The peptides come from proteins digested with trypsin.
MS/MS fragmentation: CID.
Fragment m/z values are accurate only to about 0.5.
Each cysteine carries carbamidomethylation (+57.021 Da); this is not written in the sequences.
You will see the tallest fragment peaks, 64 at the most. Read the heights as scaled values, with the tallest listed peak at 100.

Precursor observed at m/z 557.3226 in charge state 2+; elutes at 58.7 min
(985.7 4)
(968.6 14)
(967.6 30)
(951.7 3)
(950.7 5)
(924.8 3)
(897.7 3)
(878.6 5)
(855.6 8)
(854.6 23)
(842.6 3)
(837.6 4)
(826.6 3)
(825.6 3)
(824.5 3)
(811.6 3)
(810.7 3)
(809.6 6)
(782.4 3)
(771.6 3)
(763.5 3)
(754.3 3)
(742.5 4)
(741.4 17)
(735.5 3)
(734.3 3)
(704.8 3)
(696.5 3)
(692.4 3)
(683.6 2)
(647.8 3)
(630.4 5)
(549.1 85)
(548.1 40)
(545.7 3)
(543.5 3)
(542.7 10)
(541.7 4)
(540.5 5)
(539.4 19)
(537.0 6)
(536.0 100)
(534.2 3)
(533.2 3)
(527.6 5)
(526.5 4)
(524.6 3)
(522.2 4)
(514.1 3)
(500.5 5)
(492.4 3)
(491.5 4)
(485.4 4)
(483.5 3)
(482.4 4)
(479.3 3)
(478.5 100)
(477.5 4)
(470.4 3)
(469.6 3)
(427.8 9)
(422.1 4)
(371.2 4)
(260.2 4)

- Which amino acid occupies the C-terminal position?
  Lysine, written K.

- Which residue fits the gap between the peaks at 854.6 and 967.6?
  Delta = 113.0; match: leucine or isoleucine (L/I) (residue mass 113.1).

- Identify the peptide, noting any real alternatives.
  (carb)-DIARQNLLK, 0.85; else something unlisted, 0.15

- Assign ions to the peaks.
  260.2: y2; 427.8: b7^2; 478.5: y8^2; 548.1: p-H2O^2; 741.4: b6; 742.5: b6 13C; 771.6: y6; 842.6: y7; 854.6: b7; 855.6: b7 13C; 967.6: b8; 968.6: b8 13C